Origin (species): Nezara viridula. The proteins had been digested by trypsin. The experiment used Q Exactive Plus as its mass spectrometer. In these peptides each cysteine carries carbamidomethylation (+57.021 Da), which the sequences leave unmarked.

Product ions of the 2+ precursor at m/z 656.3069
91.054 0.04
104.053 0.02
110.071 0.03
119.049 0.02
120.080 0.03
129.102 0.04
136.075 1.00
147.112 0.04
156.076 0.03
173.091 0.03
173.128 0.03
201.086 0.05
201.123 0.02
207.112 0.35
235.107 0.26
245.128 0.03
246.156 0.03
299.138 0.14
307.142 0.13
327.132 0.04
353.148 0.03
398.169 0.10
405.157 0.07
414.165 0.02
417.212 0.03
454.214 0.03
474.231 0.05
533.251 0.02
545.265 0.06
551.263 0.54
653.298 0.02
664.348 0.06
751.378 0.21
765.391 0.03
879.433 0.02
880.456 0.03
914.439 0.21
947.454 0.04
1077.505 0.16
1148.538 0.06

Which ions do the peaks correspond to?
120.080: Imm-F
129.102: y1-H2O
136.075: Imm-Y
147.112: y1
173.128: internal SL-CO
201.123: internal SL
207.112: a2
235.107: b2
245.128: internal PF
299.138: internal YY-CO
307.142: y2
327.132: internal YY
398.169: b3
405.157: internal PFC
414.165: internal YYS
454.214: y3
533.251: y4-H2O
551.263: y4
664.348: y5
751.378: y6
914.439: y7
1077.505: y8
1148.538: y9

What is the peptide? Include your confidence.
YAYYSLPFCK
Reliability: 99%
Lower-ranked matches: n/a

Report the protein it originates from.
Transmembrane 9 superfamily member (NEZAVI_LOCUS15442, A0A9P0HUC3), residues 49 to 58.

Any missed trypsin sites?
No.

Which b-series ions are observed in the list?
b2 and b3.

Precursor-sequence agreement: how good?
The calculated value is m/z 656.3075, and the resulting error is -1.0 ppm.